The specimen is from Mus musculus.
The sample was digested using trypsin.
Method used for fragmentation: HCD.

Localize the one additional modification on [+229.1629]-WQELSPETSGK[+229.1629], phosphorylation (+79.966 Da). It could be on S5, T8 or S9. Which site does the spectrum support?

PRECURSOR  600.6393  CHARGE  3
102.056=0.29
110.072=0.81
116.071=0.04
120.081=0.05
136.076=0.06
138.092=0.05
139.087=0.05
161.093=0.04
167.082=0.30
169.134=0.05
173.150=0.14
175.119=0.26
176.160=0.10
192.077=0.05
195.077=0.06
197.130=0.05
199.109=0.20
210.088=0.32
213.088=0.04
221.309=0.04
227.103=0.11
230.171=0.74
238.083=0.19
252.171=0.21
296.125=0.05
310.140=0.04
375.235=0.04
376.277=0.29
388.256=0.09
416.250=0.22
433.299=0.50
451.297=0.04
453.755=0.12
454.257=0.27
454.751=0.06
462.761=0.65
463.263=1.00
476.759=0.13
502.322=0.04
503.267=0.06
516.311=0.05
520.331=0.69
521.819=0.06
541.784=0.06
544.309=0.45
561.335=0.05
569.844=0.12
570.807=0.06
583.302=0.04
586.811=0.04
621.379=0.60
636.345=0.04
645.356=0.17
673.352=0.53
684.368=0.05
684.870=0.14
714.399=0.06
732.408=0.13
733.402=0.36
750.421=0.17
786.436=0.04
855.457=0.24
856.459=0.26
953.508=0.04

The position is S5, as in [+229.1629]-WQELS[+79.9663]PETSGK[+229.1629]. The ion evidence from y4 at 621.379 and y5 at 750.421 matches a modified S5 and not a modification on T8. With the modification on S5 there is a fit to y3 at 520.331, y4 at 621.379 and y5 at 750.421; with it on S9 there is not.

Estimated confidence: 99%
Fragment assignments: 102.06 is E immonium, 230.17 is tag ion, 376.28 is y1, 388.26 is a1, 416.25 is b1, 433.30 is y2, 502.32 is y3-H2O, 516.31 is a2, 520.33 is y3, 544.31 is b2, 621.38 is y4, 645.36 is a3, 673.35 is b3, 732.41 is y5-H2O, 733.40 is y5-NH3, 750.42 is y5, 786.44 is b4, 855.46 is b5-H3PO4